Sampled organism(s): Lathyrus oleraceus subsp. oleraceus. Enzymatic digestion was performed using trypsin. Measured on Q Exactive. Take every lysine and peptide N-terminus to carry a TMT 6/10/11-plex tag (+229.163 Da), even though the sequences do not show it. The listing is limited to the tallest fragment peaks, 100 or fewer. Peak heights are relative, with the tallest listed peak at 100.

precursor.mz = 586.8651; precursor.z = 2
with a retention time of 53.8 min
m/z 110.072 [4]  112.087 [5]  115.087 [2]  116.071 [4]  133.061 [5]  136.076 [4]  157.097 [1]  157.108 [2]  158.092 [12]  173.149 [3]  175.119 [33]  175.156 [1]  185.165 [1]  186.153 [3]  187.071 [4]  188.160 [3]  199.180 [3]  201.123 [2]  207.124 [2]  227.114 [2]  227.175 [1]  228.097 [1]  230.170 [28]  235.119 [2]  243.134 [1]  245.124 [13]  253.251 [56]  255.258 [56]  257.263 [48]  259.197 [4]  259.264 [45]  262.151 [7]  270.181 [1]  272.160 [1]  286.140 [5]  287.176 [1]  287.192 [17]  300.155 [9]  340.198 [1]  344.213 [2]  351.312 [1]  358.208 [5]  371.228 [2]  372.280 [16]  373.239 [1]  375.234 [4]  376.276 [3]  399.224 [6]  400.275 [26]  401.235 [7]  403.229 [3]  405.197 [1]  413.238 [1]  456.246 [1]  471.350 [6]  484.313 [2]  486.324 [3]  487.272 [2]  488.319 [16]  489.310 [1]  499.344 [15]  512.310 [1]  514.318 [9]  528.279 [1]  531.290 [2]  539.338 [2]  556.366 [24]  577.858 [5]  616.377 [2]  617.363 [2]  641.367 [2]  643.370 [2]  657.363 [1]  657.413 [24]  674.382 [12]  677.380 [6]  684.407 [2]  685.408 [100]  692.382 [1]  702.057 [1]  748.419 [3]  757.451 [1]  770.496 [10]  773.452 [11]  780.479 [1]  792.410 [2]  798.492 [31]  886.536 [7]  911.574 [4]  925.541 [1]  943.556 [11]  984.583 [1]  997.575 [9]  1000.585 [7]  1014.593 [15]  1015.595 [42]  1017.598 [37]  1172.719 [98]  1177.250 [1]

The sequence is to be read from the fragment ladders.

A neutral mass of 1171.716 Da follows from the precursor at m/z 586.8651 with charge 2+.

Reading the y ions from the C-terminus, with water plus a proton (19.018) as the start:
y1 175.119: +156.101 = R
y2 262.151: +87.032 = S
y3 375.234: +113.083 = L/I
y4 488.319: +113.085 = L/I
y5 617.363: +129.044 = E
y6 674.382: +57.019 = G
y7 773.452: +99.070 = V
y8 886.536: +113.084 = L/I
Gap between the last y ion and the whole peptide (MH+): 286.19 = G with the terminal +229.16

b series, N-terminal residue first, counted from a proton (1.007):
b1 287.192: +286.185 = G with the terminal +229.16
b2 400.275: +113.083 = L/I
b3 499.344: +99.069 = V
b4 556.366: +57.022 = G
b5 685.408: +129.042 = E
b6 798.492: +113.084 = L/I
b7 911.574: +113.082 = L/I
Beyond the last b ion, up to the whole peptide (MH+, less water): 243.14 = a gap, perhaps R + S

The matched peptide reads GLVGEIISR and has a calculated mass of 1171.713 Da. These steps cannot tell L from I.

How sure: near certain
Assigned peaks: b5 685.41, prec 1172.72, y1 175.12, b6 798.49, intact tag 230.17, b2 400.28, a5 657.41, b4 556.37, b1 287.19, a2 372.28, y4 488.32, b3 499.34, y2-NH3 245.12, y1-NH3 158.09, y6 674.38, y7 773.45, a6 770.50, internal-GEI 300.16, y2 262.15, y8 886.54, a3 471.35, internal-LVGE 399.22, y3-NH3 358.21, internal-VGE 286.14, imm. R-NH3 112.09, prec-H2O 2+ 577.86, a1 259.20, b7 911.57, y3 375.23, y5 617.36, y1-H2O 157.11, internal-GEII 413.24, b6-H2O 780.48, internal-LVG 270.18, y6-NH3 657.36